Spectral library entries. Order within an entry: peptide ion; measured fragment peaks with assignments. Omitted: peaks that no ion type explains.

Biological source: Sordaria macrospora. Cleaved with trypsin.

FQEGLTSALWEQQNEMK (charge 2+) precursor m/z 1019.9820
BEGIN PEAKS
147.113 ... 9 y1
258.107 ... 12 internal QE
276.134 ... 68 b2
278.152 ... 12 y2
300.156 ... 8 internal EGL
315.131 ... 10 internal QEG
405.177 ... 21 b3
445.173 ... 8 b4-NH3
462.198 ... 18 b4
521.240 ... 27 y4
547.287 ... 17 a5
575.278 ... 10 b5
632.274 ... 11 y5-NH3
649.299 ... 21 y5
658.314 ... 8 b6-H2O
760.328 ... 26 y6-NH3
777.357 ... 40 y6
889.375 ... 8 y7-NH3
906.397 ... 63 y7
1075.450 ... 11 y8-NH3
1092.479 ... 100 y8
1205.562 ... 62 y9
1276.595 ... 35 y10
1363.637 ... 27 y11
1447.643 ... 9 y12-NH3
1464.690 ... 38 y12
1746.792 ... 12 y15-NH3
END PEAKS
Probability correct: 99%